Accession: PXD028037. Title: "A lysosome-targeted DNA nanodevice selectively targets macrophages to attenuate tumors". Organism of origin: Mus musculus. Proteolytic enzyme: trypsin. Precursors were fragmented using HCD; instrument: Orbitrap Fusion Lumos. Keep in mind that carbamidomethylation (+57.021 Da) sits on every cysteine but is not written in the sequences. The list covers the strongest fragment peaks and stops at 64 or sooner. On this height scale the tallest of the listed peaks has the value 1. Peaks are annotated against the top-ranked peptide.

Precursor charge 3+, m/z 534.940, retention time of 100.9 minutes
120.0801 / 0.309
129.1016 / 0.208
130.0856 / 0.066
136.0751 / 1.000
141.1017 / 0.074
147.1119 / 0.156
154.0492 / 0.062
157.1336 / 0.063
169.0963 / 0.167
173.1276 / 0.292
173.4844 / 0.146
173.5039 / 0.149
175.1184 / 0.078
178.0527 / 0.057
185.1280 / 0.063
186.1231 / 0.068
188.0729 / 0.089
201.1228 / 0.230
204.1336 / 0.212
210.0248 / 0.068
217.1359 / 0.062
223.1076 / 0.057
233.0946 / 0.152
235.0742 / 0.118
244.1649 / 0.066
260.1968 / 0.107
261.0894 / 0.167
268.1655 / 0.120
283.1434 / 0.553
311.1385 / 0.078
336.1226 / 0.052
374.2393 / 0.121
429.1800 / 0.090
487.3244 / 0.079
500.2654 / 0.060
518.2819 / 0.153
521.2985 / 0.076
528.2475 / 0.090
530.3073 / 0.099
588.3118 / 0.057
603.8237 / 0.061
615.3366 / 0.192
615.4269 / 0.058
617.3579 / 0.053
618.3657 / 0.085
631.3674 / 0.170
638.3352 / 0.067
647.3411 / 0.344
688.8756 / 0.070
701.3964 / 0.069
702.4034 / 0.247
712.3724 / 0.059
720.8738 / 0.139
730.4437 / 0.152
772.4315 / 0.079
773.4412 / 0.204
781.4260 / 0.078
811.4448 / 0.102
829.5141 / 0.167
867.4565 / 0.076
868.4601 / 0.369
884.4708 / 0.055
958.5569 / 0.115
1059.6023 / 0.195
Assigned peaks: 147.1119 is y1, 260.1968 is y2, 518.2819 is y4, 631.3674 is y5, 702.4034 is y6, 773.4412 is y7, 261.0894 is b2, 429.1800 is b4, 528.2475 is b5, 129.1016 is y1-18, 130.0856 is y1-17, 884.4708 is y8-17, 233.0946 is a2
Candidate peptides:
- MEPAVSSQAAIEELK | confident, 99%
Mods: none | Elemental formula: C68H115N17O25S | Share of listed intensity explained: 20% | Backbone bonds with an ion: 9 of 14 | From protein: SH3 domain-containing kinase-binding protein 1 (Sh3kbp1, Q8R550) | Position in protein: 643-657 | Species: Mus musculus | Stretches of unproven order: M1-E2, P3-A4, S6-Q8
Probable second peptide in the scan: YFSM(ox)TEVDKLGIGK, 3+, precursor 535.27. Ions: 204.1336 is y2, 311.1385 is b2, 374.2393 is y4, 487.3244 is y5, 730.4437 is y7, 829.5141 is y8, 958.5569 is y9, 1059.6023 is y10